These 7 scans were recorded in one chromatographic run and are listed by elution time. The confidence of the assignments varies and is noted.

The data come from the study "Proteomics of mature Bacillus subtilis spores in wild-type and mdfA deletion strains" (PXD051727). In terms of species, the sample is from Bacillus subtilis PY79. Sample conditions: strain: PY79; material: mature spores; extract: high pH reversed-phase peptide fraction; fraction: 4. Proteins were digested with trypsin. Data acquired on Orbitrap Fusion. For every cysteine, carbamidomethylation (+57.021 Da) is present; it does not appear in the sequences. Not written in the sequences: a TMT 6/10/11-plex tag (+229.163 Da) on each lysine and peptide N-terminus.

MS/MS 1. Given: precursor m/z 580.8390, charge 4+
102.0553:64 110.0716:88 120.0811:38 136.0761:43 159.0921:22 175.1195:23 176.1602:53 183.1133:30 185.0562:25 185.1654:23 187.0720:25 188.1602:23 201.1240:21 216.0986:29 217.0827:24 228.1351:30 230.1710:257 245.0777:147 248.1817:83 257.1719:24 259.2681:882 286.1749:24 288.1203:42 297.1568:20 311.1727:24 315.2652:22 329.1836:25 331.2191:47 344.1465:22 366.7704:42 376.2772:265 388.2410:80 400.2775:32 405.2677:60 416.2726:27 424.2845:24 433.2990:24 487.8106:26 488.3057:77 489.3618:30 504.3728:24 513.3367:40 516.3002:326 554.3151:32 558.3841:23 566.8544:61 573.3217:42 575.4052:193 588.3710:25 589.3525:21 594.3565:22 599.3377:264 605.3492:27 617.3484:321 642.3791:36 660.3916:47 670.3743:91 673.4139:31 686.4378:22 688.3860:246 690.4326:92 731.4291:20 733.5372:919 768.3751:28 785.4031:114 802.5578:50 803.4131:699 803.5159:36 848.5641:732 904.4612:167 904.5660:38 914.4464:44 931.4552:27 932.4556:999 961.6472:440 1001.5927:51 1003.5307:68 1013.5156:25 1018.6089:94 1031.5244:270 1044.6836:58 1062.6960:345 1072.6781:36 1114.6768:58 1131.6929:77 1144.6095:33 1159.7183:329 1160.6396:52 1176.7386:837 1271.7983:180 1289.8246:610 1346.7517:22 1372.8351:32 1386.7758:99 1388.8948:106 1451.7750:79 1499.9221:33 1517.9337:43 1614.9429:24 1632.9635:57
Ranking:
- TGQTADEVLNTLN[+0.9840]KK, secure, 99%
Backbone bonds with an ion: 14 of 14 | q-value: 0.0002 | Protein: Acetate kinase (ackA, P37877) | Species: Bacillus subtilis | Order not fixed by the main ion series: none
Peak identities:
- 102.0553: immonium E
- 187.0720: int(AD)
- 216.0986: int(NT)
- 217.0827: int(DE-CO)
- 228.1351: int(LN)
- 230.1710: intact tag
- 245.0777: int(DE)
- 288.1203: int(TAD)
- 311.1727: int(LNT-H2O)
- 329.1836: int(LNT)
- 331.2191: b1+
- 344.1465: int(DEV)
- 376.2772: y1+
- 388.2410: b2+
- 416.2726: y3-NH3++
- 488.3057: a3+
- 516.3002: b3+
- 589.3525: a4+
- 599.3377: b4-H2O+
- 617.3484: b4+
- 660.3916: a5+
- 670.3743: b5-H2O+
- 686.4378: y8-NH3++
- 688.3860: b5+
- 733.5372: y2+
- 785.4031: b6-H2O+
- 803.4131: b6+
- 848.5641: y3+
- 904.4612: a7+
- 914.4464: b7-H2O+
- 932.4556: b7+
- 961.6472: y4+
- 1003.5307: a8+
- 1013.5156: b8-H2O+
- 1031.5244: b8+
- 1044.6836: y5-H2O+
- 1062.6960: y5+
- 1144.6095: b9+
- 1159.7183: y6-NH3+
- 1176.7386: y6+
- 1289.8246: y7+
- 1388.8948: y8+
- 1499.9221: y9-H2O+
- 1517.9337: y9+
- 1614.9429: y10-H2O+
- 1632.9635: y10+

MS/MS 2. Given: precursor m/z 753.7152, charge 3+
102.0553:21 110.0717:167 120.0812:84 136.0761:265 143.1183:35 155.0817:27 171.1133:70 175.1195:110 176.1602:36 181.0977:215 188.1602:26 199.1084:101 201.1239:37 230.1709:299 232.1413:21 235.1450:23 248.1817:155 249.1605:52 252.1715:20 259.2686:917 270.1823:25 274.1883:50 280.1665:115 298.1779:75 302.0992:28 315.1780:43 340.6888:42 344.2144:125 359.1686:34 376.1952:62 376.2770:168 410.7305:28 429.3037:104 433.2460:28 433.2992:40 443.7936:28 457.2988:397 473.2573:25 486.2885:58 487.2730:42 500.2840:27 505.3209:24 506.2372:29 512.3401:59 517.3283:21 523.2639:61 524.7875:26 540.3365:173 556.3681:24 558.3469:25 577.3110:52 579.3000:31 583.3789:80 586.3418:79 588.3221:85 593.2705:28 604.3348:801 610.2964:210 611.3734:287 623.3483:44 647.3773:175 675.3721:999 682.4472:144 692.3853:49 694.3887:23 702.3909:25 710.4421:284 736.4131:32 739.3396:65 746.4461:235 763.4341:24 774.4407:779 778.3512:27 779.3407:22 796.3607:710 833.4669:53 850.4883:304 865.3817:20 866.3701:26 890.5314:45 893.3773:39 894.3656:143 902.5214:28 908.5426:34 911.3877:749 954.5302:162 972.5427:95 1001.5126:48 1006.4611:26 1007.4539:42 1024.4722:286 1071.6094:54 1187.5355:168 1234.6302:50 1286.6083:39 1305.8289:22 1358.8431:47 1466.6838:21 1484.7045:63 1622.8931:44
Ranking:
- NIM[+15.9949]AVPTVYLN[+0.9840]GESFGSGR via the M+1 peak, probable, 90%
Backbone bonds with an ion: 16 of 18 | Protein: NADH dehydrogenase (ahpF, P42974) | Species: Bacillus subtilis | Order not fixed by the main ion series: P6-T7, G16-S17
Peak identities:
- 102.0553: immonium E
- 120.0812: immonium F
- 136.0761: immonium Y
- 143.1183: int(AV-CO)
- 171.1133: int(AV)
- 175.1195: y1+
- 181.0977: int(PT-H2O)
- 199.1084: int(PT)
- 201.1239: int(TV)
- 230.1709: intact tag
- 232.1413: y2+
- 280.1665: int(VPT-H2O)
- 298.1779: int(VPT)
- 302.0992: int(N[+0.9840]GE)
- 344.2144: b1+
- 359.1686: y4-NH3+
- 376.1952: y4+
- 429.3037: a2+
- 457.2988: b2+
- 506.2372: y5-NH3+
- 523.2639: y5+
- 540.3365: b3-CH4SO+
- 593.2705: y6-NH3+
- 604.3348: b3+
- 610.2964: y6+
- 611.3734: b4-CH4SO+
- 647.3773: a4+
- 675.3721: b4+
- 710.4421: b5-CH4SO+
- 739.3396: y7+
- 746.4461: a5+
- 774.4407: b5+
- 778.3512: y8-H2O+
- 779.3407: y8-NH3+
- 796.3607: y8+
- 893.3773: y9-H2O+
- 894.3656: y9-NH3+
- 908.5426: b7-CH4SO+
- 911.3877: y9+
- 954.5302: b7-H2O+
- 972.5427: b7+
- 1006.4611: y10-H2O+
- 1007.4539: y10-NH3+
- 1024.4722: y10+
- 1071.6094: b8+
- 1187.5355: y11+
- 1286.6083: y12+
- 1466.6838: y14-H2O+
- 1484.7045: y14+

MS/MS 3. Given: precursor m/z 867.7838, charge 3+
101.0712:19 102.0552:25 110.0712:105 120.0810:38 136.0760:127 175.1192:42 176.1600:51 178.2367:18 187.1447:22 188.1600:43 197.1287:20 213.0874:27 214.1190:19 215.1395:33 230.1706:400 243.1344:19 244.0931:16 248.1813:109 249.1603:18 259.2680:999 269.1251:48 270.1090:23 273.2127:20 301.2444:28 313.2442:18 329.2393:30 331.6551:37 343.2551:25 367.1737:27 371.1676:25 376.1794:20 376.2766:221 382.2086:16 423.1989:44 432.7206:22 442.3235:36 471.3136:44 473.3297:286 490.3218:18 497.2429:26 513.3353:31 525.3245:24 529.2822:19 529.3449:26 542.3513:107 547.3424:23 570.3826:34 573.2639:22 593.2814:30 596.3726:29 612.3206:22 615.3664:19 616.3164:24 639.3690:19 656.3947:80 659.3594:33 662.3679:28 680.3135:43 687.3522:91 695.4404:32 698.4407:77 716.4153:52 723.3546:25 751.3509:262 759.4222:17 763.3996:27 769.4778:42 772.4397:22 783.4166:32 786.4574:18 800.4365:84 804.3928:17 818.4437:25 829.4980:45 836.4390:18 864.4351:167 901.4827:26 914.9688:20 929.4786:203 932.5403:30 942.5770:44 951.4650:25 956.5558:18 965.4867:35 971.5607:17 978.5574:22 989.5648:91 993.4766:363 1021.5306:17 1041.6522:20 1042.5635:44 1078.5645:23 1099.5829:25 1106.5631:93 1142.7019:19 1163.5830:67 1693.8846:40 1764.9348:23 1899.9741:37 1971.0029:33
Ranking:
- SM[+15.9949]ESAIEIGQTLGYINCP[+15.9949]K, uncertain, 45%
Peak identities:
- 101.0712: immonium Q
- 102.0552: immonium E
- 136.0760: immonium Y
- 230.1706: intact tag
- 376.2766: y1+
- 471.3136: y2-H2O+
- 529.2822: b3-CH4SO+
- 593.2814: b3+
- 616.3164: b4-CH4SO+
- 680.3135: b4+
- 687.3522: b5-CH4SO+
- 723.3546: a5+
- 751.3509: b5+
- 763.3996: y4+
- 800.4365: b6-CH4SO+
- 836.4390: a6+
- 864.4351: b6+
- 929.4786: b7-CH4SO+
- 965.4867: a7+
- 993.4766: b7+
- 1042.5635: b8-CH4SO+
- 1078.5645: a8+
- 1099.5829: b9-CH4SO+
- 1106.5631: b8+
- 1163.5830: b9+

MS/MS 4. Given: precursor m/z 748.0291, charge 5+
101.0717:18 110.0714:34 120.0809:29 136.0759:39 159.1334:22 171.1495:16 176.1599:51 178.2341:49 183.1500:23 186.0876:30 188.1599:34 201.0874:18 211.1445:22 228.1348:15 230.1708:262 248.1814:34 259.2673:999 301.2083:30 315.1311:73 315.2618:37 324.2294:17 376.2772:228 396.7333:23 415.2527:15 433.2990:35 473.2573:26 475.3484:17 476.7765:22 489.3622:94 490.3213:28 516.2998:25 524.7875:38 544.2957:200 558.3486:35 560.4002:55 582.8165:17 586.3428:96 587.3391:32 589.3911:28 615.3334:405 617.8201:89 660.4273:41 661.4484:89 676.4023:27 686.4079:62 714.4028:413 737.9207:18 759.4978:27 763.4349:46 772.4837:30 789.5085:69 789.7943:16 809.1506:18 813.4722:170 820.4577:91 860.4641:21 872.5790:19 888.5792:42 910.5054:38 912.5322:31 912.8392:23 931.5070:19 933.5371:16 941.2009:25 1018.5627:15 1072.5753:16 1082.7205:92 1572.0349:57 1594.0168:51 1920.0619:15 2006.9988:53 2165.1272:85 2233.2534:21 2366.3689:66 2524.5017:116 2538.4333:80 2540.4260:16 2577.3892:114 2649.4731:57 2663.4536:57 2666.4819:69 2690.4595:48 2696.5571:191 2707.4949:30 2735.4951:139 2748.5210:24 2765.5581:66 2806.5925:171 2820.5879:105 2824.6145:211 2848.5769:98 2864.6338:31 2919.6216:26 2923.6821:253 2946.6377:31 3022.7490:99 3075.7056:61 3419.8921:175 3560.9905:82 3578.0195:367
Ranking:
- AGGEAVVVQGDVTKEEDVKNIVQTAIK + a sodium ion in place of a proton (+21.982 Da) (site open), probable, 90%
Protein: Glucose 1-dehydrogenase (gdh, P12310) | Species: Bacillus subtilis
Peak identities:
- 101.0717: immonium Q
- 186.0876: int(QG)
- 201.0874: int(EA)
- 228.1348: int(VQ)
- 230.1708: intact tag
- 301.2083: b1+
- 315.1311: int(GGEA)
- 376.2772: y1+
- 415.2527: b3+
- 489.3622: y2+
- 516.2998: a4+
- 544.2957: b4+
- 560.4002: y3+
- 587.3391: a5+
- 615.3334: b5+
- 661.4484: y4+
- 686.4079: a6+
- 714.4028: b6+
- 772.4837: y5-NH3+
- 789.5085: y5+
- 809.1506: y15+++
- 813.4722: b7+
- 888.5792: y6+
- 912.5322: b8+
- 1572.0349: y10+
- 2165.1272: b17+
- 2524.5017: y16+
- 2696.5571: y18+
- 2707.4949: a20+
- 2735.4951: b20+
- 2806.5925: y19-H2O+
- 2820.5879: a21+
- 2824.6145: y19+
- 2848.5769: b21+
- 2923.6821: y20+
- 3022.7490: y21+
- 3075.7056: b23+

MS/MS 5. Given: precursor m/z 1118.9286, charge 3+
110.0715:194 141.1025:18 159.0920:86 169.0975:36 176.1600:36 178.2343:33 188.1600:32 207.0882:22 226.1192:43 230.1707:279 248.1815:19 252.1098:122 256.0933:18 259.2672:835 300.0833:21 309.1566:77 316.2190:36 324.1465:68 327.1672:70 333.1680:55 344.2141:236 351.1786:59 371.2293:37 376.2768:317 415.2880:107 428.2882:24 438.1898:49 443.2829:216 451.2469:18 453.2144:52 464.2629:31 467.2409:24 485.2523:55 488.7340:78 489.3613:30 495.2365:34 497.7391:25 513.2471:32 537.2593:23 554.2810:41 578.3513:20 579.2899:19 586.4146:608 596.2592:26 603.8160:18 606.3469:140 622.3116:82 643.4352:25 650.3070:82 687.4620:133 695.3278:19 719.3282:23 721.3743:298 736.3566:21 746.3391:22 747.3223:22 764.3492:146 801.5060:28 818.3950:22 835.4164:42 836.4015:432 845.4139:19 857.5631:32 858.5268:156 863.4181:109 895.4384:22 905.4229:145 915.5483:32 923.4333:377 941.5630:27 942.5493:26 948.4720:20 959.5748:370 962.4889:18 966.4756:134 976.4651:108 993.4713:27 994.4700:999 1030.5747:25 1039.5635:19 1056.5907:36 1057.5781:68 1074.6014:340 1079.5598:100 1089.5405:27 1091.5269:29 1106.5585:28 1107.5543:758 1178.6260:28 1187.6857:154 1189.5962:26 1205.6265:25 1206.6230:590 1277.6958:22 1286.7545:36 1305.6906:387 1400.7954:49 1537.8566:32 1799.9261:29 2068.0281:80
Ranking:
- NVYDDSAIVVPAGTWHNVIN[+0.9840]TGNTPLK, secure, 99%
Backbone bonds with an ion: 22 of 26 | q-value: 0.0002 | Protein: Uncharacterized protein YrkC (yrkC, P54430) | Species: Bacillus subtilis | Order not fixed by the main ion series: P11-W15
Peak identities:
- 110.0715: immonium H
- 141.1025: int(PA-CO)
- 159.0920: immonium W
- 169.0975: int(PA)
- 226.1192: int(PAG)
- 230.1707: intact tag
- 252.1098: int(HN)
- 316.2190: a1+
- 324.1465: int(WH)
- 327.1672: int(PAGT)
- 344.2141: b1+
- 351.1786: int(HNV)
- 371.2293: int(SAIV)
- 376.2768: y1+
- 415.2880: a2+
- 438.1898: int(WHN)
- 443.2829: b2+
- 464.2629: int(HNVI)
- 489.3613: y2+
- 513.2471: int(PAGTW)
- 537.2593: int(WHNV)
- 578.3513: a3+
- 586.4146: y3+
- 606.3469: b3+
- 650.3070: int(PAGTWH)
- 687.4620: y4+
- 721.3743: b4+
- 801.5060: y5+
- 818.3950: b5-H2O+
- 836.4015: b5+
- 858.5268: y6+
- 895.4384: a6+
- 905.4229: b6-H2O+
- 923.4333: b6+
- 941.5630: y7-H2O+
- 942.5493: y7-NH3+
- 959.5748: y7+
- 966.4756: a7+
- 976.4651: b7-H2O+
- 994.4700: b7+
- 1056.5907: y8-H2O+
- 1057.5781: y8-NH3+
- 1074.6014: y8+
- 1079.5598: a8+
- 1089.5405: b8-H2O+
- 1107.5543: b8+
- 1178.6260: a9+
- 1187.6857: y9+
- 1189.5962: b9-NH3+
- 1206.6230: b9+
- 1277.6958: a10+
- 1286.7545: y10+
- 1305.6906: b10+
- 1400.7954: y11+
- 1537.8566: y12+
- 1799.9261: b15-H2O+

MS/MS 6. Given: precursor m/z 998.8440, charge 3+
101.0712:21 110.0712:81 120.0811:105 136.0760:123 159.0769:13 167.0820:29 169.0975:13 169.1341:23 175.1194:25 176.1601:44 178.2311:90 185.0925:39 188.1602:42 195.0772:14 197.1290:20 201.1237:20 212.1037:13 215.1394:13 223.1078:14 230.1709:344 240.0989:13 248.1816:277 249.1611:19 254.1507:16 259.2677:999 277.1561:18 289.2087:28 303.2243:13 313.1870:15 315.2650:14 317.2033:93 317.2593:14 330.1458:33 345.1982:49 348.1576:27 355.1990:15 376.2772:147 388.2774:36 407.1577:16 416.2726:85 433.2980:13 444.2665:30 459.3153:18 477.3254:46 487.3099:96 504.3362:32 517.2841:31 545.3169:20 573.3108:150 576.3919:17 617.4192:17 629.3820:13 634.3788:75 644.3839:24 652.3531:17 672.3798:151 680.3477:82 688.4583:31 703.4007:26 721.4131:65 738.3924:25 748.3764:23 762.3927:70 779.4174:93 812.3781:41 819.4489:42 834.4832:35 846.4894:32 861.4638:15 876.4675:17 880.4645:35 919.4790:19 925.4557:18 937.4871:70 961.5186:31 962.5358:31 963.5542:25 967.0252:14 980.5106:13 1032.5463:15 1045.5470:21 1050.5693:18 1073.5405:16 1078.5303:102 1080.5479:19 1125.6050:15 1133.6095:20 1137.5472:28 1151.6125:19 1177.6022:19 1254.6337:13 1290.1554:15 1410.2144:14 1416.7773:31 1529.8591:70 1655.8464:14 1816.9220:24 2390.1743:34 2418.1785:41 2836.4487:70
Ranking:
- SVAFSLQYVNPEQTLTEEEVTK and an aluminium ion in place of three protons (+23.958 Da), position not fixed by the fragments, probable, 90%
Protein: Phenylalanine--tRNA ligase beta subunit (pheT, P17922) | Species: Bacillus subtilis
Peak identities:
- 101.0712: immonium Q
- 120.0811: immonium F
- 136.0760: immonium Y
- 230.1709: intact tag
- 289.2087: a1+
- 317.2033: b1+
- 376.2772: y1+
- 388.2774: a2+
- 416.2726: b2+
- 459.3153: a3+
- 477.3254: y2+
- 487.3099: b3+
- 576.3919: y3+
- 634.3788: b4+
- 703.4007: b5-H2O+
- 721.4131: b5+
- 834.4832: b6+
- 962.5358: b7+
- 1125.6050: b8+
- 1254.6337: y19++
- 1290.1554: y20++

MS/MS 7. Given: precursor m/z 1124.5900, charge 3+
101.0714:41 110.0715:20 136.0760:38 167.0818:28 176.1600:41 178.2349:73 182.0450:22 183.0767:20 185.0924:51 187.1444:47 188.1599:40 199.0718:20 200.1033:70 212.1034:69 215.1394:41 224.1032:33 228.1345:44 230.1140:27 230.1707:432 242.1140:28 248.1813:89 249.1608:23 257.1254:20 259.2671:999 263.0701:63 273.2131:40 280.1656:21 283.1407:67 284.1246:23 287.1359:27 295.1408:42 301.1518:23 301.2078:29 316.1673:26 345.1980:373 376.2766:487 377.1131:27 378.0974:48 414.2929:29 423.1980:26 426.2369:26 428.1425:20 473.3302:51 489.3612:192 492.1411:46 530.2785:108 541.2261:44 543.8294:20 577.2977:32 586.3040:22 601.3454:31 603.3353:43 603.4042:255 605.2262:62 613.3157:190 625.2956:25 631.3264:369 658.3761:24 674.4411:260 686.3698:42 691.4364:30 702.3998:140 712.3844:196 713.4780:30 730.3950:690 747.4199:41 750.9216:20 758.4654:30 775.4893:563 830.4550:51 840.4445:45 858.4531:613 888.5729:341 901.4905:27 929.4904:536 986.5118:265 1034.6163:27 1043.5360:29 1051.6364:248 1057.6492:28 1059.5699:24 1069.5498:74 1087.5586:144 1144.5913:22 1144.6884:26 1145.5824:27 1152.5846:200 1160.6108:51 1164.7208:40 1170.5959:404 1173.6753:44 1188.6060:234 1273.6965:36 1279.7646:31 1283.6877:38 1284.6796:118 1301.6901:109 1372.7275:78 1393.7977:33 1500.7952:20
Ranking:
- N[+0.9840]GQTVQAGTTIAQTIDM[+15.9949]DNLYITANIK via the M+2 peak, probable, 90%
Backbone bonds with an ion: 21 of 26 | Protein: Putative efflux system component YhbJ (yhbJ, O31593) | Species: Bacillus subtilis | Order not fixed by the main ion series: G2-Q3, T14-M17, D18-N19
Peak identities:
- 101.0714: immonium Q
- 136.0760: immonium Y
- 187.1444: int(TI-CO)
- 200.1033: int(QA)
- 212.1034: int(QT-H2O)
- 215.1394: int(TI)
- 228.1345: int(VQ)
- 230.1140: int(QT)
- 230.1707: intact tag
- 257.1254: int(QAG)
- 263.0701: int(DM[+15.9949])
- 283.1407: int(AQT-H2O)
- 287.1359: int(GQT)
- 301.1518: int(AQT)
- 345.1980: b1+
- 376.2766: y1+
- 377.1131: int(M[+15.9949]DN)
- 378.0974: int(DM[+15.9949]D)
- 489.3612: y2+
- 492.1411: int(DM[+15.9949]DN)
- 530.2785: b3+
- 603.3353: a4+
- 603.4042: y3+
- 613.3157: b4-H2O+
- 631.3264: b4+
- 674.4411: y4+
- 702.3998: a5+
- 712.3844: b5-H2O+
- 730.3950: b5+
- 758.4654: y5-NH3+
- 775.4893: y5+
- 830.4550: a6+
- 840.4445: b6-H2O+
- 858.4531: b6+
- 888.5729: y6+
- 901.4905: a7+
- 929.4904: b7+
- 986.5118: b8+
- 1034.6163: y7-NH3+
- 1051.6364: y7+
- 1059.5699: a9+
- 1069.5498: b9-H2O+
- 1087.5586: b9+
- 1160.6108: a10+
- 1164.7208: y8+
- 1170.5959: b10-H2O+
- 1188.6060: b10+
- 1273.6965: a11+
- 1283.6877: b11-H2O+
- 1301.6901: b11+
- 1372.7275: b12+
- 1393.7977: y10+
- 1500.7952: b13+